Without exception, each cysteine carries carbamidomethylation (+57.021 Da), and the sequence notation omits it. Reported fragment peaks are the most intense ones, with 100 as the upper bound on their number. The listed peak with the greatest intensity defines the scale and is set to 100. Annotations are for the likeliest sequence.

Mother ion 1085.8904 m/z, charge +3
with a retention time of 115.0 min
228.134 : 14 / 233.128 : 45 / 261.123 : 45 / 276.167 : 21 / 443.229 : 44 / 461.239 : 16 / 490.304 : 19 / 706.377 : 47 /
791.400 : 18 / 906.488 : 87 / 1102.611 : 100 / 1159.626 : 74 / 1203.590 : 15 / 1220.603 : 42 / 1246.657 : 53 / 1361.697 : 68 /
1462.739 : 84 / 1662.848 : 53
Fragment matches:
228.134 → internal-IN
233.128 → internal-PY-CO
261.123 → internal-PY
276.167 → y2
461.239 → internal-PYLS
490.304 → y4
706.377 → y6
906.488 → y8
1102.611 → y10
1159.626 → y11
1203.590 → b12-NH3
1220.603 → b12
1246.657 → y12
1361.697 → y13
1462.739 → y14
1662.848 → y16
Likeliest peptide: ELSSSTSTSINLPYLSLTDSGPVSLSETLTR
P(correct): 45%
Alternative assignments: ELSSSTSTSINLPYLSLTDSGPVSLSETITR 45%
These differ only by I and L, which have the same mass.
Precursor neutral mass: 3254.649 Da

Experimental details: The sample derives from Microbacterium sp. Sample conditions: strain: HG3. Proteolysis was carried out with trypsin. The measurements were made on Q Exactive HF.